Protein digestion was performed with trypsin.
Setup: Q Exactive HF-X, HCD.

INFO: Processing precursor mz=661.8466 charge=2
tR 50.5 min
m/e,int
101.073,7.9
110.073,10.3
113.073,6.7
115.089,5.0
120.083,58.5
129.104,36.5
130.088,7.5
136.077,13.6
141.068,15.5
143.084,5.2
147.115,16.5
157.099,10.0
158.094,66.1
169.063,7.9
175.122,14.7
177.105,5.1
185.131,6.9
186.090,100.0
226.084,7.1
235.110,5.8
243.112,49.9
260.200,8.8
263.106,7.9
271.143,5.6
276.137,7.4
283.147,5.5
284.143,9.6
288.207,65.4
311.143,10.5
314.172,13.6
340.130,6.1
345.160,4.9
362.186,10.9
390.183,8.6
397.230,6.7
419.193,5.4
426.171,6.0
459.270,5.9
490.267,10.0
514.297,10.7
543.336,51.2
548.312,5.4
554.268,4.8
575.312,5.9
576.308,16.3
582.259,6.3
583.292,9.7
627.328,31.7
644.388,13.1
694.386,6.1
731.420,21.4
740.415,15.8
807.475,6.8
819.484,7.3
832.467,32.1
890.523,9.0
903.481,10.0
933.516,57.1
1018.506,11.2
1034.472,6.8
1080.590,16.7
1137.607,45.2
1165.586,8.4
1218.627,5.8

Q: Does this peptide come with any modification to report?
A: No, none to report.

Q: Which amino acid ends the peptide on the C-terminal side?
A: Lysine, K.

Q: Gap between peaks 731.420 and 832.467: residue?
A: A residue mass of 101.048, that of threonine (T), matches the observed gap of 101.047.

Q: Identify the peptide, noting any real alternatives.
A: NAGFTTSTPWLK, probability 99%

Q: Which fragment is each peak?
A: 120.083 [immonium F]; 129.104 [y1-H2O]; 130.088 [y1-NH3]; 147.115 [y1]; 158.094 [a2]; 169.063 [b2-NH3]; 186.090 [b2]; 226.084 [b3-NH3]; 243.112 [b3]; 260.200 [y2]; 276.137 [int AGF]; 284.143 [int PW]; 362.186 [a4]; 390.183 [b4]; 397.230 [int PWL]; 543.336 [y4]; 644.388 [y5]; 731.420 [y6]; 832.467 [y7]; 933.516 [y8]; 1080.590 [y9]; 1137.607 [y10]

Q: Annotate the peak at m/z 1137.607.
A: That peak, m/z 1137.607, is y10: the last 10 residues (GFTTSTPWLK), charge 1+.

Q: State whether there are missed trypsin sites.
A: None were missed.